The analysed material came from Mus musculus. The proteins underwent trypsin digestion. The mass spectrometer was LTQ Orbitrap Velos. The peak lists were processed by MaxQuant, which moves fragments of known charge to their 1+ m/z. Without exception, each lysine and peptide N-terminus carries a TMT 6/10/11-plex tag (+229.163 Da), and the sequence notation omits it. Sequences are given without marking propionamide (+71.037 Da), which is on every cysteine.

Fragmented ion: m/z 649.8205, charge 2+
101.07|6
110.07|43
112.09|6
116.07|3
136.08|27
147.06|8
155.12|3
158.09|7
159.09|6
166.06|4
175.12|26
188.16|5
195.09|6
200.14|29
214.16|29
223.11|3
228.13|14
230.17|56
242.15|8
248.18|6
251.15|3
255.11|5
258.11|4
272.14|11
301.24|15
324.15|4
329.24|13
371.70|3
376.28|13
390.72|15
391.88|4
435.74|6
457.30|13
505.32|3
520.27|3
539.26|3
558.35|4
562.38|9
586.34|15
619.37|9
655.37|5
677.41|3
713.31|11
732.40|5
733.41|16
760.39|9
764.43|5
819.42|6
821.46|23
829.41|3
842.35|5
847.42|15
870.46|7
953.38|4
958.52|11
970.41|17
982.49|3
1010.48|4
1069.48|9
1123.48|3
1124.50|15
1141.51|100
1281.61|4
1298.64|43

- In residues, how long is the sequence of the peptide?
  Residues: 8.

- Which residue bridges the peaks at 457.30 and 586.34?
  The observed gap, 129.04, agrees with the residue mass of glutamate (E), 129.04.

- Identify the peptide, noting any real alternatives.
  VQECSYNR (confidence 99%)

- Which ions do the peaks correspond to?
  101.07 (Q immonium), 112.09 (R-17 immonium), 136.08 (Y immonium), 158.09 (y1-17), 175.12 (y1), 230.17 (cleaved tag), 272.14 (y2-17), 301.24 (a1), 329.24 (b1), 457.30 (b2), 539.26 (y4), 558.35 (a3), 586.34 (b3), 713.31 (y5), 732.40 (a4), 760.39 (b4), 819.42 (a5), 829.41 (b5-18), 842.35 (y6), 847.42 (b5), 953.38 (y7-17), 970.41 (y7), 982.49 (a6), 1010.48 (b6), 1298.64 (precursor)

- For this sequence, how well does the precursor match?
  The theoretical m/z is 649.8217, which gives an error of -1.8 ppm.

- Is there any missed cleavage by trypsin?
  None were missed.